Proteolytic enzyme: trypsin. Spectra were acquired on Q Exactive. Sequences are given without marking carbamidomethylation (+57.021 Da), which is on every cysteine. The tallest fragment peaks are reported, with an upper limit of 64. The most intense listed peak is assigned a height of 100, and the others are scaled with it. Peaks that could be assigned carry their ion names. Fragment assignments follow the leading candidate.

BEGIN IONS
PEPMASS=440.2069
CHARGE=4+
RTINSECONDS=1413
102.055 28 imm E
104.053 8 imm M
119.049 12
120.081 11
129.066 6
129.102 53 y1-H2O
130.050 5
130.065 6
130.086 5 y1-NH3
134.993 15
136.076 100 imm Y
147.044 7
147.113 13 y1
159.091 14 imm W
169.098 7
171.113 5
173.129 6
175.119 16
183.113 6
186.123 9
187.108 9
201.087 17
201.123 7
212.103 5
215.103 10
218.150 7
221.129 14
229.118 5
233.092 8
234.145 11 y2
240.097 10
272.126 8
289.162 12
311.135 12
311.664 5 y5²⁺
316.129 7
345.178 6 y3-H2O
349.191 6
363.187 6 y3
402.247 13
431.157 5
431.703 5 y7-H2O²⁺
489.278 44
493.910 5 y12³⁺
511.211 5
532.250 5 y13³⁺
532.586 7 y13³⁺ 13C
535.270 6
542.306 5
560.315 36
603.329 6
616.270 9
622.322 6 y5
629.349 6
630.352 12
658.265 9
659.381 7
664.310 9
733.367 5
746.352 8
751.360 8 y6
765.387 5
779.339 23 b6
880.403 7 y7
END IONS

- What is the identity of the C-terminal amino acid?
  Lysine, written K.

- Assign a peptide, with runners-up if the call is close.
  1. YDGKWEVEEMKESK (almost certain, 99%)

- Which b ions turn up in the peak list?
  b6.

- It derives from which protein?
  Calnexin (CANX, P27824), residues 100 to 113.